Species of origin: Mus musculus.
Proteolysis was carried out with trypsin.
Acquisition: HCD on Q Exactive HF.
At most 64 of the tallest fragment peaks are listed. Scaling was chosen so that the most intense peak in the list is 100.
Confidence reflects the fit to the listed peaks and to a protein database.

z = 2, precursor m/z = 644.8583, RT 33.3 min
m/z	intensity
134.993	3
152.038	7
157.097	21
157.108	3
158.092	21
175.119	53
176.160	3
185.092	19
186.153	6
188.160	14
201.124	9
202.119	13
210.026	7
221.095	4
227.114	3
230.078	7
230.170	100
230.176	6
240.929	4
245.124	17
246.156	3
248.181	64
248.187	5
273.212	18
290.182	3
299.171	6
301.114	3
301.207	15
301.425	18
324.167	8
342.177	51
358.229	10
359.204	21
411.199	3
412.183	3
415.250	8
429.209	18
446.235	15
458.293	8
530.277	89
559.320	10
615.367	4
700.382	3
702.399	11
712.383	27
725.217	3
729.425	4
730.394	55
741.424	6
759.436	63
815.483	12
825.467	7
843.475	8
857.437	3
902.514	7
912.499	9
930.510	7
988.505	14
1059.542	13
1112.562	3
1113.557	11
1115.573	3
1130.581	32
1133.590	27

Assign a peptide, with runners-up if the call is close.
[TMT6plex]-AGGDLSLSPSR
Match probability: 0.99
Lower-ranked matches: none found

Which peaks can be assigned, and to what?
157.097 SP-CO internal
157.108 y1-H2O
158.092 y1-NH3
175.119 y1
185.092 SP internal
201.124 LS internal
230.078 GGD internal
230.170 intact tag
245.124 y2-NH3
273.212 a1
301.207 b1
342.177 y3-NH3
358.229 b2
359.204 y3
415.250 b3
429.209 y4-NH3
446.235 y4
530.277 b4
559.320 y5
702.399 a6
712.383 b6-H2O
730.394 b6
741.424 y7-H2O
759.436 y7
815.483 a7
825.467 b7-H2O
843.475 b7
857.437 y8-NH3
902.514 a8
912.499 b8-H2O
930.510 b8
988.505 y10